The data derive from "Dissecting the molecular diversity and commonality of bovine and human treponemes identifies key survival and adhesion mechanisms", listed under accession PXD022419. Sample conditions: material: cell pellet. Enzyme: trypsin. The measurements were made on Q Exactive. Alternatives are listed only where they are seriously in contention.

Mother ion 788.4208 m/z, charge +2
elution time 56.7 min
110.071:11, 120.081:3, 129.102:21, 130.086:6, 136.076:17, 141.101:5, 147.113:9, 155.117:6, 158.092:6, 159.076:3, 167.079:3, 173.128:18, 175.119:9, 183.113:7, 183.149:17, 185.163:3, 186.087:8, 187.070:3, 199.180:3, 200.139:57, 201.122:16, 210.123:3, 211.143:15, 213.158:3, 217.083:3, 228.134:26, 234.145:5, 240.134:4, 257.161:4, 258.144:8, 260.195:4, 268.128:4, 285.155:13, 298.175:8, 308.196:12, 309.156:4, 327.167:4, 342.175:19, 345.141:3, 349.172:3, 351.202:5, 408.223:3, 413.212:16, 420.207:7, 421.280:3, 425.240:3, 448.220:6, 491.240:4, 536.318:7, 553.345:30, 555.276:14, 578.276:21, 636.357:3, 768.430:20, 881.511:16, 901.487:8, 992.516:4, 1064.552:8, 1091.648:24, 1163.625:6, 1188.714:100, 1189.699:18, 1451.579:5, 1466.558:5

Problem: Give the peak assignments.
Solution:
147.113	y1 +K
234.145	y2 +S
349.172	y3 +D
420.207	y4 +A
491.240	y5 +A
578.276	y6 +S
901.487	y9 +IPI
1064.552	y10 +Y
1163.625	y11 +V
228.134	b2 +NI
342.175	b3 +N
413.212	b4 +A
129.102	y1-H2O
130.086	y1-NH3
210.123	b2-H2O
200.139	a2
285.155	internal NAV
298.175	internal PIS
345.141	internal SAAD
448.220	internal NAVY
555.276	internal PISAAD
136.076	Imm-Y

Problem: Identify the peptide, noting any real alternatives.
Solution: NINAVYIPISAADSK (confident, 99%)
Another precursor seems to contribute: SLGEPPIISQPPAIR (2+), giving y1 175.119, b2 201.122, b3 258.144, y5 553.345, y7 768.430, y8 881.511, y10 1091.648